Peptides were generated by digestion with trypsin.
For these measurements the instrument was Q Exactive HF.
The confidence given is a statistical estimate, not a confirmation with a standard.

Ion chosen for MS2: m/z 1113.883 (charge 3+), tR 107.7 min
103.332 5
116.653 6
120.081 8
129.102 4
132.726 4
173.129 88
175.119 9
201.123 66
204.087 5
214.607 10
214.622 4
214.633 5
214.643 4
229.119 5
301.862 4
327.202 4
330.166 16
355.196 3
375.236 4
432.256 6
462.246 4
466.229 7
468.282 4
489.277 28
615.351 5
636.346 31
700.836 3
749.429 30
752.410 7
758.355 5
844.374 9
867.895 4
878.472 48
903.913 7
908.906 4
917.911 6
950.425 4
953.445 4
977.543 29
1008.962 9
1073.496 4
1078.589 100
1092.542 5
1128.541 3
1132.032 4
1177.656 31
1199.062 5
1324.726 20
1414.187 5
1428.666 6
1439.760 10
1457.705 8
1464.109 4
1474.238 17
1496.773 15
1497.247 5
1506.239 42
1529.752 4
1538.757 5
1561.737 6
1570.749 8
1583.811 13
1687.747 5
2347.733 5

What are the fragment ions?
imm. F = 120.08 | a2 = 173.13 | y1 = 175.12 | b2 = 201.12 | int(VE) = 229.12 | b3 = 330.17 | int(PSGL) = 355.20 | y3 = 375.24 | y4 = 432.26 | int(PSGLL) = 468.28 | y5 = 489.28 | int(PSGLLF) = 615.35 | y6 = 636.35 | y7 = 749.43 | y8 = 878.47 | y9 = 977.54 | y10 = 1078.59 | precursor-64^3 = 1092.54 | y11 = 1177.66 | y12 = 1324.73 | y13 = 1439.76 | b13 = 1457.71 | y14 = 1496.77 | y30-17^2 = 1561.74 | y15 = 1583.81

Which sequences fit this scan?
* TVEPSGLLFHTQM(ox)GGGQSGDFVTVELFGGSLR, probability 0.99

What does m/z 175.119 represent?
At m/z 175.119 the ion is y1, which denotes the last residue (R), charge 1+.

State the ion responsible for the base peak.
For m/z 1078.589, the assignment is y10: the last 10 residues (TVELFGGSLR), charge 1+.

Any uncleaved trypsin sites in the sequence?
No missed cleavages.

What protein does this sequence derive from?
Contactin-associated protein-like 2 (Cntnap2, A0A2B4SVV2), residues 57 to 88.